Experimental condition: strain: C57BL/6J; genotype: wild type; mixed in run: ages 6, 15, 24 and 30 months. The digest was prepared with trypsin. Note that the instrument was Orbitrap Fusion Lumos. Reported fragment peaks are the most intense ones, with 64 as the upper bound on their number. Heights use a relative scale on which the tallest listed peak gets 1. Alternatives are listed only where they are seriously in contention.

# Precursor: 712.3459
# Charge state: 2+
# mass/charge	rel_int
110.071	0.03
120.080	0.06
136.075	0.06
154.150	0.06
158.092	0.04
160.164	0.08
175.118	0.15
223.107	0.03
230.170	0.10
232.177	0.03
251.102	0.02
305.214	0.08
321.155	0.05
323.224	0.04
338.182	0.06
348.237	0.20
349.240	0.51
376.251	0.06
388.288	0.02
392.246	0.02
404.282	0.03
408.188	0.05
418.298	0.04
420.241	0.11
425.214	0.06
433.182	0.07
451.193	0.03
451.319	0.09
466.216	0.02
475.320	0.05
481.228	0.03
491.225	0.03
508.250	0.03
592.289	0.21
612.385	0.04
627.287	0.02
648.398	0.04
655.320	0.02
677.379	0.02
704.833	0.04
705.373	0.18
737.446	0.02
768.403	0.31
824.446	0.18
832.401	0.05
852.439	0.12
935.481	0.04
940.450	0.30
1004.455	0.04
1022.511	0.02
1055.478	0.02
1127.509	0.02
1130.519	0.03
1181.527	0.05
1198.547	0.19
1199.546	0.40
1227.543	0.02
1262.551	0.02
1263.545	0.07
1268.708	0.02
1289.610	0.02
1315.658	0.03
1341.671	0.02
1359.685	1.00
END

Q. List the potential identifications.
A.
1. [TMTpro]-DGDLFM[Oxidation]SYR - near certain

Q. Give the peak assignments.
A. imm(F) = 120.080, imm(Y) = 136.075, y(1)-NH3 = 158.092, y(1) = 175.118, cleaved tag = 305.214, y(2)-NH3 = 321.155, y(2) = 338.182, a(1) = 392.246, y(3)-NH3 = 408.188, b(1) = 420.241, y(3) = 425.214, y(4)-CH4SO = 508.250, b(3) = 592.289, y(5)-CH4SO = 655.320, a(4) = 677.379, b(4) = 705.373, y(6)-CH4SO = 768.403, a(5) = 824.446, y(6) = 832.401, b(5) = 852.439, b(6)-CH4SO = 935.481, y(8)-CH4SO = 940.450, y(8) = 1004.455, b(7)-CH4SO = 1022.511

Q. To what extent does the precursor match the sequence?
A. The theoretical value, m/z 712.3460, yields a relative error of -0.1 ppm.